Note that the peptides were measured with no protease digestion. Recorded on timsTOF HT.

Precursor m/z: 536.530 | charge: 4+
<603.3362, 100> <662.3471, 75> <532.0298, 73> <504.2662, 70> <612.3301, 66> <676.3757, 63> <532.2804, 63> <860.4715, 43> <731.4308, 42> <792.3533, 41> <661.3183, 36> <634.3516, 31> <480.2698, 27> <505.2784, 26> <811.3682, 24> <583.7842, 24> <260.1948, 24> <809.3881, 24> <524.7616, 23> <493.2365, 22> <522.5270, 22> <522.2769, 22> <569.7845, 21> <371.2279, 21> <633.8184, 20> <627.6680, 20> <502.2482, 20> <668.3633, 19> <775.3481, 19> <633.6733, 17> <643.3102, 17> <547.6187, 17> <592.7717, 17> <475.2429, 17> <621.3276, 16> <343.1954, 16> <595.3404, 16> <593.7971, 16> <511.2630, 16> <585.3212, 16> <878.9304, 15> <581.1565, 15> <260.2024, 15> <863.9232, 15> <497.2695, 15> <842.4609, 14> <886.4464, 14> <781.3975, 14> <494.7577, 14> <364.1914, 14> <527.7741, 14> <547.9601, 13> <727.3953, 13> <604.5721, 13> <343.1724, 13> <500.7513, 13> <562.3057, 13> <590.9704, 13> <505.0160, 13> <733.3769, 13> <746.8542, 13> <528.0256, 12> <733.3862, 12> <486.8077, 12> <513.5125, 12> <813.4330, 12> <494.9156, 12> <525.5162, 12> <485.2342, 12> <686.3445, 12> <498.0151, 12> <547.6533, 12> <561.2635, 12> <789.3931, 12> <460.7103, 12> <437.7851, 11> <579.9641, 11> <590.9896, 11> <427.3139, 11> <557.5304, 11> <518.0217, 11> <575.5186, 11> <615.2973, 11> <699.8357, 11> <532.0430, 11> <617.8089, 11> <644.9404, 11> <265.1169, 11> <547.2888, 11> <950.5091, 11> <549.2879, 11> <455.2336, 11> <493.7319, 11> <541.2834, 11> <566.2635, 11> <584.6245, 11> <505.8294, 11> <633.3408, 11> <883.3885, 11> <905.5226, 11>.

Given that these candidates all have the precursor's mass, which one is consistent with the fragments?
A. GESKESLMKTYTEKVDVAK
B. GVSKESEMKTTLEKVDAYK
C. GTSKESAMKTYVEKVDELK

It is C, GTSKESAMKTYVEKVDELK.

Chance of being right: 0.99
Peak identities: 603.3362 = y5, 662.3471 = y17^3+, 532.0298 = parent-18^4+, 504.2662 = y4, 612.3301 = y10^2+, 676.3757 = y11^2+, 532.2804 = parent-17^4+, 860.4715 = y7, 731.4308 = y6, 792.3533 = b8, 661.3183 = b7, 480.2698 = y8^2+, 583.7842 = b11-18^2+, 260.1948 = y2, 522.5270 = y18^4+ iso1, 522.2769 = y18^4+, 371.2279 = y3-18, 502.2482 = b10-18^2+, 633.6733 = y16^3+ iso1, 643.3102 = b7-18, 547.6187 = y14^3+, 343.1954 = int. KVD, 585.3212 = y5-18, 842.4609 = y7-18, 733.3862 = y12-17^2+, 485.2342 = b5-18, 265.1169 = int. TY, 547.2888 = b15^3+, 633.3408 = y16^3+